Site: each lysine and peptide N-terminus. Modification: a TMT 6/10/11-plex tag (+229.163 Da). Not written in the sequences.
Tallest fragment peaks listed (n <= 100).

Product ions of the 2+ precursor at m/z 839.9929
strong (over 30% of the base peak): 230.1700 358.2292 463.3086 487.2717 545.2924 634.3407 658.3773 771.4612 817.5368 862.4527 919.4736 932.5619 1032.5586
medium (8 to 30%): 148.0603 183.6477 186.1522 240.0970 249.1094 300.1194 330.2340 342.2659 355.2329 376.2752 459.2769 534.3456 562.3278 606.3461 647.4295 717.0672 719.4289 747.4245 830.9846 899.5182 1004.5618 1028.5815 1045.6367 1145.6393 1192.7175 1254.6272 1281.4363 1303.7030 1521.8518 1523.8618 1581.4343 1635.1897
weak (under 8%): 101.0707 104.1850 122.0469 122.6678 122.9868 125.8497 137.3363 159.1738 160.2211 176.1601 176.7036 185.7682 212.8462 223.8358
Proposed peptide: QEFIDGILASK
Assignment confidence: 0.99
Close rivals: none
PTMs: only the fixed ones; Formula: C71[13C]8H129N15[15N]2O22; Explained intensity: 65%; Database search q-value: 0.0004; Protein match: Actin cross-linking family 7 (MACF1, A0A8C0TGK1); Location: 7285-7295; Protein's organism: Canis lupus; Precursor neutral mass: 1677.971 Da; Order not fixed by the main ion series: none
Peak identities: 376.2752 -> y1; 463.3086 -> y2; 534.3456 -> y3; 647.4295 -> y4; 817.5368 -> y6; 932.5619 -> y7; 1192.7175 -> y9; 358.2292 -> b1; 487.2717 -> b2; 634.3407 -> b3; 747.4245 -> b4; 862.4527 -> b5; 919.4736 -> b6; 1032.5586 -> b7; 1145.6393 -> b8; 1303.7030 -> b10; 330.2340 -> a1; 459.2769 -> a2; 606.3461 -> a3; 719.4289 -> a4; 1004.5618 -> a7; 830.9846 -> parent-H2O++; 355.2329 -> internal GILA; 101.0707 -> imm. Q; 230.1700 -> whole tag

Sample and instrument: Sample: Canis lupus familiaris. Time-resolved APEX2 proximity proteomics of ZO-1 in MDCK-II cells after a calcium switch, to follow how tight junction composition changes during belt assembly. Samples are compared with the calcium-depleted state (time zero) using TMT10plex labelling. Experimental condition: strain: MDCK-II. enzyme=trypsin. MS used: Orbitrap Fusion Lumos.